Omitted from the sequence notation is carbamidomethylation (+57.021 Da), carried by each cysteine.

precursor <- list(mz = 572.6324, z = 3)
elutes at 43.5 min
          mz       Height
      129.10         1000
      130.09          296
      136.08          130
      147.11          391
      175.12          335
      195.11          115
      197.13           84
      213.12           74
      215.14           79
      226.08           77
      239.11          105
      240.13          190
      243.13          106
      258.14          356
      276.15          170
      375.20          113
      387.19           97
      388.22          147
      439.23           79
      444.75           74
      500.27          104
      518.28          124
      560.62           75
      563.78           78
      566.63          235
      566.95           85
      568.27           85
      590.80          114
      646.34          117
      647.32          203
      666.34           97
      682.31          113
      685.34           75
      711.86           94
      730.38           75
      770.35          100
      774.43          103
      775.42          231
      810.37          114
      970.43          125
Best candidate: QQKAENELKELEQ(deam)K (very high)
Mods: deamidation on Q13
Elemental formula: C72H122N20O28
Theoretical neutral mass: 1714.8737 Da
Ion assignments:
129.10 y1-H2O
130.09 y1-NH3
147.11 y1
215.14 internal EL-CO
239.11 b2-H2O
243.13 internal EL
258.14 y2-H2O
276.15 y2
387.19 y3-H2O
388.22 y6 2+
439.23 b4-NH3
444.75 y7 2+
500.27 y4-H2O
518.28 y4
566.63 precursor-H2O 3+
566.95 precursor-NH3 3+
568.27 b5-NH3
590.80 b10-H2O 2+
647.32 y5
666.34 y11 2+
682.31 b6-NH3
711.86 b12-H2O 2+
730.38 y12 2+
775.42 y6
810.37 b7-H2O

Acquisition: Sample source (organism): Homo sapiens. The digestion used trypsin. Peptide fragmentation: HCD.